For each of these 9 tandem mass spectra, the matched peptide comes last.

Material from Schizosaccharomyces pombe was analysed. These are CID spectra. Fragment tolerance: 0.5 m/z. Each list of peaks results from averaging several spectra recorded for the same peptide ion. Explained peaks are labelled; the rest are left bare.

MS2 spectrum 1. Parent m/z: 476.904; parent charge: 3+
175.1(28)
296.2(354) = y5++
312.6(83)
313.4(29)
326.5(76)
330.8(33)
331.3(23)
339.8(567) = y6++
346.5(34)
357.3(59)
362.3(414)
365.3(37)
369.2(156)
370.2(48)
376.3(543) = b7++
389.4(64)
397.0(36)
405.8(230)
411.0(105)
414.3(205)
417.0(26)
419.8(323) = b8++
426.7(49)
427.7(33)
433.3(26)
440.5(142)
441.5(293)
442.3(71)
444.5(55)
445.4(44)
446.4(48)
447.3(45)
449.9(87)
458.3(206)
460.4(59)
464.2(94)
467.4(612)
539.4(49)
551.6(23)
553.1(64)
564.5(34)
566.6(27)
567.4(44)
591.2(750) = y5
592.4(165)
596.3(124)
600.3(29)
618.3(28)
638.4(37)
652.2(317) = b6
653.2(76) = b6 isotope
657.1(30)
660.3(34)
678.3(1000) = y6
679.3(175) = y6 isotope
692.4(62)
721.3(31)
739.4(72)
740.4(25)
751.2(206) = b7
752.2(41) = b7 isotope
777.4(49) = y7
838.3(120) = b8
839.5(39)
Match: VAHAC[+57.0215]LVSPEAM[+15.9949]K
How sure: 90%
Could also be: none found

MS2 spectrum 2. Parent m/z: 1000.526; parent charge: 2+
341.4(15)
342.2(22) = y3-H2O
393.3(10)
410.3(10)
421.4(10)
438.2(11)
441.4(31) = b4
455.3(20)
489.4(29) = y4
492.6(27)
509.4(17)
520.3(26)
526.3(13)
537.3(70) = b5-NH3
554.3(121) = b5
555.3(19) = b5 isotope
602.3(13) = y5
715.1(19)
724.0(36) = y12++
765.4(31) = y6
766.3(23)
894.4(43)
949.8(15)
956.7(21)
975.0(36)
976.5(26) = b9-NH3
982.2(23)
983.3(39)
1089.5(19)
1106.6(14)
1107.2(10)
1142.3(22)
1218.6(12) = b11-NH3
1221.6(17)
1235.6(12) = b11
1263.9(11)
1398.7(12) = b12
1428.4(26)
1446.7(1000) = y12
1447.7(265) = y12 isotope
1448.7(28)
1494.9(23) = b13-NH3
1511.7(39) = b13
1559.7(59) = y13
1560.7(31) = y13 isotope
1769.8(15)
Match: VNNLIPQDVLEYIEQGR
How sure: 99%
Could also be: none found

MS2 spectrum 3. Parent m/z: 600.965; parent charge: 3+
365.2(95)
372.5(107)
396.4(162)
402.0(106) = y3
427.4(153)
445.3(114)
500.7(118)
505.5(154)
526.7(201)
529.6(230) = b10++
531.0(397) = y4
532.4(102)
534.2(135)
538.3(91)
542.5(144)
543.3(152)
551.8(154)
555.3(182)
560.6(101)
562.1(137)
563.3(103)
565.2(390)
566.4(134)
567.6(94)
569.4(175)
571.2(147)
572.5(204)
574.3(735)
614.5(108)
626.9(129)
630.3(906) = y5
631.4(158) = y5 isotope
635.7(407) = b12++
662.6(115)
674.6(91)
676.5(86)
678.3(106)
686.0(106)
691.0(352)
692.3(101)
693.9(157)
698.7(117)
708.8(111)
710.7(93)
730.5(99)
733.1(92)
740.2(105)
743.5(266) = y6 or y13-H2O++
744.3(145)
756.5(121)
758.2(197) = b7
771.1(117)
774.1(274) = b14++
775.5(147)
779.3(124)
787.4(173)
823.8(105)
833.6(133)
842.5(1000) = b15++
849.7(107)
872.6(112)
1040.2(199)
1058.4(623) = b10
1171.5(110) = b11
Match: VPTEPAYDGQIVEFHV
How sure: 90%
Could also be: none found

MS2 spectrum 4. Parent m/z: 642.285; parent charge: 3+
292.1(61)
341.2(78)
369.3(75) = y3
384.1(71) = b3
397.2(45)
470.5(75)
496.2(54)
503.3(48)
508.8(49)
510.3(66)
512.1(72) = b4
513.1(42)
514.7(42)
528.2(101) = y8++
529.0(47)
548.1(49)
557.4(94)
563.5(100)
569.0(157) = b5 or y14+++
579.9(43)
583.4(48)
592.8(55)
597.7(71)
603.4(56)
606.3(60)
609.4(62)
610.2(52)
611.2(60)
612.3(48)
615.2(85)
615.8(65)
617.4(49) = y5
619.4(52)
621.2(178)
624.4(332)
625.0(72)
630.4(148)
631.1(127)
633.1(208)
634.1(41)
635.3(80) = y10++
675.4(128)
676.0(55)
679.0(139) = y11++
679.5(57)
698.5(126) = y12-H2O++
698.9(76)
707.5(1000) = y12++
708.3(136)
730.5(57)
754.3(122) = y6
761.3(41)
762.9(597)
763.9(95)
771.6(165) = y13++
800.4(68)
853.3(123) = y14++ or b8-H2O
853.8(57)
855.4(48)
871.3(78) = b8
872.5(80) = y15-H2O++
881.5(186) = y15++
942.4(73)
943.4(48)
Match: YGYQGSSQNWHM[+15.9949]TPPR
How sure: 99%
Could also be: none found

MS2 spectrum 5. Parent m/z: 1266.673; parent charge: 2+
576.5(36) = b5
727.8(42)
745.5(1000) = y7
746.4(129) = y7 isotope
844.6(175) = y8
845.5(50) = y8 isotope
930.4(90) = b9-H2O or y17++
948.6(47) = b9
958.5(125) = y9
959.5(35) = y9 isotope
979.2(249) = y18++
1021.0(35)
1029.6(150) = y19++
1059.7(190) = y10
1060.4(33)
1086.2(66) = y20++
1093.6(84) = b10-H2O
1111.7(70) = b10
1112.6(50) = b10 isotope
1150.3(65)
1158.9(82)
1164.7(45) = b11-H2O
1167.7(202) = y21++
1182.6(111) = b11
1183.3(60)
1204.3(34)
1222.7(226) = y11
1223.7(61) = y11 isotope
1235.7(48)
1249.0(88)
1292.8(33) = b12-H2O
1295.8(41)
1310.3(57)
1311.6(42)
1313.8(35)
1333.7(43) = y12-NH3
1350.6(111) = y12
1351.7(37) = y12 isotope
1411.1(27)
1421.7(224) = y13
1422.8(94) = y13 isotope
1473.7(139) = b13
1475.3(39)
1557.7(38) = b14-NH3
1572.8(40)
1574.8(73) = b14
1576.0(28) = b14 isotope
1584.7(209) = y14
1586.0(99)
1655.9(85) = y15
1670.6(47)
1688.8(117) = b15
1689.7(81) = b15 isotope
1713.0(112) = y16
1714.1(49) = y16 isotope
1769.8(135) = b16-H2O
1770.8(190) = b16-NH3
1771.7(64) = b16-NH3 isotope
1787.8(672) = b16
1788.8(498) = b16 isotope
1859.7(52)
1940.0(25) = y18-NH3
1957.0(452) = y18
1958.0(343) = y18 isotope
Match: VVYLTPFGAYAQYTNVPTTLVSK
How sure: 99%
Could also be: none found

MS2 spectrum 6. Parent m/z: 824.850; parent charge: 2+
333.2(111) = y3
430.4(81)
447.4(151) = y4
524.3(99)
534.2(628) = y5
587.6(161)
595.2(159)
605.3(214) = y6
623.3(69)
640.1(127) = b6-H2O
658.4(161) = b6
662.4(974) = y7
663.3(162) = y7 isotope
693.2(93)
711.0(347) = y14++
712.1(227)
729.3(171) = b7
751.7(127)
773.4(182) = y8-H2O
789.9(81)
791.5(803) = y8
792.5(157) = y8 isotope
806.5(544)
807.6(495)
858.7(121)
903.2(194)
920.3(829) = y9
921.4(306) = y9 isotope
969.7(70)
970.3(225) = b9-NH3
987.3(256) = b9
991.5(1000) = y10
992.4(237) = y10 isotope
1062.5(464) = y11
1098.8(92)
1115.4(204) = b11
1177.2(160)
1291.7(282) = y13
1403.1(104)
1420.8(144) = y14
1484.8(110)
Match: VEENDAAEEGASNGEK
How sure: 99%
Could also be: none found

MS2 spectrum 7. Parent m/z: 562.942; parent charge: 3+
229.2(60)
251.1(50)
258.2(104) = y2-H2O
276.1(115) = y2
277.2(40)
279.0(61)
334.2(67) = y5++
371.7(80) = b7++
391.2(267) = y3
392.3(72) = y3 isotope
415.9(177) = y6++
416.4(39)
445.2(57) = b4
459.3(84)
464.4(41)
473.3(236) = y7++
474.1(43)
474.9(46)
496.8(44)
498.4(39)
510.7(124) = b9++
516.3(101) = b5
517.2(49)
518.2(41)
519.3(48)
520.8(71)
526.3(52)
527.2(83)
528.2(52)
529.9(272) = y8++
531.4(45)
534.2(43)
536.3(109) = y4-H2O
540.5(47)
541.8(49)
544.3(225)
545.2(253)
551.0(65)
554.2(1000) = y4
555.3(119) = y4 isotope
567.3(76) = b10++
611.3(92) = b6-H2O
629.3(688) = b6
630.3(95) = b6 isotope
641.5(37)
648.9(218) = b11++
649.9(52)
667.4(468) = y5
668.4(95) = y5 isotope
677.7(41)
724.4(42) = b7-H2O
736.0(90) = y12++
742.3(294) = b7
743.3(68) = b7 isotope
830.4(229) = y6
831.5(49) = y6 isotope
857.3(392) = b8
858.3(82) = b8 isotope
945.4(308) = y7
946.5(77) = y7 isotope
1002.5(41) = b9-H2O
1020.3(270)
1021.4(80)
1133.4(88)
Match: TDVEALIDYIYDEK
How sure: 99%
Could also be: none found

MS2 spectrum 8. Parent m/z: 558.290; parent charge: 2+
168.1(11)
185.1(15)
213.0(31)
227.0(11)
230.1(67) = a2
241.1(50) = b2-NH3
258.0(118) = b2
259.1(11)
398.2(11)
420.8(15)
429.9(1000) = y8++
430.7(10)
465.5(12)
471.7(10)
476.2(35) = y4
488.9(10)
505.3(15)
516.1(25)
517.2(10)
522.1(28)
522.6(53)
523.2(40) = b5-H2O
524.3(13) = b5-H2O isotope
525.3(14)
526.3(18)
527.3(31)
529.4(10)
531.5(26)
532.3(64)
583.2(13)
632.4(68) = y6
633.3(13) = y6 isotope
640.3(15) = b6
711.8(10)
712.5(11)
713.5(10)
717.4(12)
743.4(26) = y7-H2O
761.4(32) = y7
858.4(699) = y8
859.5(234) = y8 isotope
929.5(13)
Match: WAPEGVTVEK
How sure: 99%
Could also be: none found

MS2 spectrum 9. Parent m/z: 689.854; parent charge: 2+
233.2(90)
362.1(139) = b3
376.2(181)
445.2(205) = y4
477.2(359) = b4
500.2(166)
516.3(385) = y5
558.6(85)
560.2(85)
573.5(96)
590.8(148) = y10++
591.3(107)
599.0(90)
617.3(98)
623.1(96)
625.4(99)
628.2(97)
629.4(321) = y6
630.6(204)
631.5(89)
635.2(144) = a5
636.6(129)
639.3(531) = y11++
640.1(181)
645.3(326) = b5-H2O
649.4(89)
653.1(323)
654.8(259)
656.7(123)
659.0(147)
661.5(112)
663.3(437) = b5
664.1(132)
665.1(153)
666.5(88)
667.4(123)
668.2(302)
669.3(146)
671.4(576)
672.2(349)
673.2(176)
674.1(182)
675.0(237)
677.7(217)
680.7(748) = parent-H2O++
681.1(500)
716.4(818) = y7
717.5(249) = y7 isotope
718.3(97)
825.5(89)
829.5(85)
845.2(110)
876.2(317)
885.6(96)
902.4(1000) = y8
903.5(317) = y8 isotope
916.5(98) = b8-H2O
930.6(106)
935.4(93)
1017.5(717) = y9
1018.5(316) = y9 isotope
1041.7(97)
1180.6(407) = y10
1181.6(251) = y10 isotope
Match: TPYDWSLANALK
How sure: 99%
Could also be: none found